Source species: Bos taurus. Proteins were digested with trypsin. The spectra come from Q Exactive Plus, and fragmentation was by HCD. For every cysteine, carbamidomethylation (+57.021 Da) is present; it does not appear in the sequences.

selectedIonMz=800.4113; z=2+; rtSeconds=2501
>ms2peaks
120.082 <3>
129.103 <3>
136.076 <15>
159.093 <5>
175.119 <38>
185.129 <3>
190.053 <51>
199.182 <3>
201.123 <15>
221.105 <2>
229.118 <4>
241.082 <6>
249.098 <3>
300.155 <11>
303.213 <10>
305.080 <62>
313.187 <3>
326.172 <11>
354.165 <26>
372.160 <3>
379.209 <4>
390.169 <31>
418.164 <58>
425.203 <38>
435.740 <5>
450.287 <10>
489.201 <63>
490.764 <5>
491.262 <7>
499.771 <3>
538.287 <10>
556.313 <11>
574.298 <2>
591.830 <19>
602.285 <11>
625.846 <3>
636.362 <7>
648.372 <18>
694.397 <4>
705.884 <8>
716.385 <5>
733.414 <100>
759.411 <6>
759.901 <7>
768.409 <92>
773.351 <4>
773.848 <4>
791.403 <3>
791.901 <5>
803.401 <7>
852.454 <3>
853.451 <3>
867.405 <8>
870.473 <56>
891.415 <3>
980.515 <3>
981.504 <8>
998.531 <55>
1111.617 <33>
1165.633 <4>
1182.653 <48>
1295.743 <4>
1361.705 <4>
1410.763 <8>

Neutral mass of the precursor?
It comes to 1598.808 Da, via (m/z − 1.00728) × 2.

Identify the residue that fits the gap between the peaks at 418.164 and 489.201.
Spacing 71.037 -> alanine (A), residue mass 71.037.

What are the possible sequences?
1. [Acetyl]-M[Oxidation]DIAIQHPWFKR (99%)

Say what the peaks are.
imm(F) at 120.082; imm(W) at 159.093; y1 at 175.119; int. IA at 185.129; b1 at 190.053; int. DI-CO at 201.123; int. DI at 229.118; b2-CH4SO at 241.082; int. DIA at 300.155; y2 at 303.213; b2 at 305.080; int. AIQ at 313.187; b3-CH4SO at 354.165; int. IQH at 379.209; a3 at 390.169; b3 at 418.164; b7-H2O(2+) at 425.203; y6(2+) at 435.740; y3 at 450.287; b4 at 489.201; y7(2+) at 499.771; b5-CH4SO at 538.287; y8(2+) at 556.313; y9(2+) at 591.830; b5 at 602.285; y4 at 636.362; y10(2+) at 648.372; y11(2+) at 705.884; y5-NH3 at 716.385; y5 at 733.414; prec-CH4SO(2+) at 768.409; prec-H2O(2+) at 791.403; prec-NH3(2+) at 791.901; b7-CH4SO at 803.401; y6-NH3 at 853.451; b7 at 867.405; y6 at 870.473; y7-NH3 at 981.504; y7 at 998.531; y8 at 1111.617; y9-NH3 at 1165.633; y9 at 1182.653; y10 at 1295.743; b11-CH4SO at 1361.705; y11 at 1410.763

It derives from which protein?
Alpha-crystallin A chain (CRYAA, P02470), residues 1 to 12.